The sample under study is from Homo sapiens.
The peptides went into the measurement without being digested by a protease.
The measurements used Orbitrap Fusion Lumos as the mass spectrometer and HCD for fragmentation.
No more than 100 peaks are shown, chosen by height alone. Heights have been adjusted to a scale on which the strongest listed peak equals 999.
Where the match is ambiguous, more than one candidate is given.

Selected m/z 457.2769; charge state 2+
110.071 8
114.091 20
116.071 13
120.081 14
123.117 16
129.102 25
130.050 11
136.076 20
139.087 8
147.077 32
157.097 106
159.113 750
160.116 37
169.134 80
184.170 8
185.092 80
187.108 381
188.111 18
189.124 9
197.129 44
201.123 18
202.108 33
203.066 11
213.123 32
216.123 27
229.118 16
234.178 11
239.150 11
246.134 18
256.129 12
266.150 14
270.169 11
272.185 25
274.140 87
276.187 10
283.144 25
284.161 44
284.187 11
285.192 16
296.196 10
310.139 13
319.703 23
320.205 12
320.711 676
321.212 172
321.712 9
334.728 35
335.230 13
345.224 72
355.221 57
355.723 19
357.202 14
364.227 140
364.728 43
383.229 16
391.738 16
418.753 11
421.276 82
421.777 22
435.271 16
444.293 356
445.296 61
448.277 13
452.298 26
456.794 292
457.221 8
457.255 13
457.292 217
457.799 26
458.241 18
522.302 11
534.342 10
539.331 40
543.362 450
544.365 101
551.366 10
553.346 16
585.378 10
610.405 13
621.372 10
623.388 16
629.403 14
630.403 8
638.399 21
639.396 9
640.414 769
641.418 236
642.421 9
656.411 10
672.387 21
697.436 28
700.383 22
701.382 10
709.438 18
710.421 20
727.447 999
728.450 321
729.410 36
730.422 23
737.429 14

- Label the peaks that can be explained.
  189.124	y2 +VA
345.224	y3 +R
444.293	y4 +V
543.362	y5 +V
272.185	y5++
640.414	y6 +P
320.711	y6++
727.447	y7 +S
364.227	y7++
187.108	b2 +SV
274.140	b3 +S
623.388	y6-NH3
709.438	y7-H2O
710.421	y7-NH3
355.221	y7-H2O++
256.129	b3-H2O
159.113	a2
157.097	int. SP-CO
169.134	int. PV-CO
185.092	int. SP
197.129	int. PV
266.150	int. VSP-H2O
284.161	int. VSP
296.196	int. PVV
383.229	int. VSPV
452.298	int. PVVR
551.366	int. PVVRV
160.116	a2 13C
188.111	b2 13C
321.212	y6++ 13C
321.712	y6++ 13C2
355.723	y7-H2O++ 13C
364.728	y7++ 13C
445.296	y4 13C
544.365	y5 13C
641.418	y6 13C
642.421	y6 13C2
728.450	y7 13C

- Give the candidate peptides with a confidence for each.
  - SVSPVVRVA - confident

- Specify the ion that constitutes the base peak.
  m/z 727.447 corresponds to y7, i.e. the last 7 residues (SPVVRVA), charge 1+.

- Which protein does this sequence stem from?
  Elongation factor 2 (EEF2, P13639), residues 500 to 508.

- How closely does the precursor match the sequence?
  From the calculated m/z, 457.2769, an error of 0.0 ppm follows.

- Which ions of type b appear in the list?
  b2 and b3.